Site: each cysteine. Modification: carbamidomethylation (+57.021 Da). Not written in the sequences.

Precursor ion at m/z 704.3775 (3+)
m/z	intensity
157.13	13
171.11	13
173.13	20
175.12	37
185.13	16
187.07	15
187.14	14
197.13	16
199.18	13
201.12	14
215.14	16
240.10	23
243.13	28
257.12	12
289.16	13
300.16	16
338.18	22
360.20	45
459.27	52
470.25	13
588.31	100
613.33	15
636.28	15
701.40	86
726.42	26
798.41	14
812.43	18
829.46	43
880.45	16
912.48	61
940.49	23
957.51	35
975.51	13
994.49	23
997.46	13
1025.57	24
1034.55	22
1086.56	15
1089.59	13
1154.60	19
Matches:
#1 KIENQIGELEQQLEVANR (prob. 99%)
Monoisotopic mass: 2110.1018 Da; Precursor mass error: +4.2 ppm; Cleavages seen: 12 of 17; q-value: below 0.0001; Precursor neutral mass: 2110.111 Da; Residues the ladder does not order: K1-Q5, G7-E8
Fragment matches: 175.12 -> y1 | 289.16 -> y2 | 360.20 -> y3 | 459.27 -> y4 | 588.31 -> y5 | 701.40 -> y6 | 829.46 -> y7 | 957.51 -> y8 | 1086.56 -> y9 | 613.33 -> b5 | 726.42 -> b6 | 912.48 -> b8 | 1025.57 -> b9 | 1154.60 -> b10 | 812.43 -> y7-NH3 | 940.49 -> y8-NH3 | 470.25 -> y8-H2O²⁺ | 171.11 -> int(IG) | 187.07 -> int(GE) | 215.14 -> int(IE-CO) | 243.13 -> int(IE) | 257.12 -> int(QQ) | 300.16 -> int(IGE)

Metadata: Digest: trypsin. The experiment used HCD for fragmentation.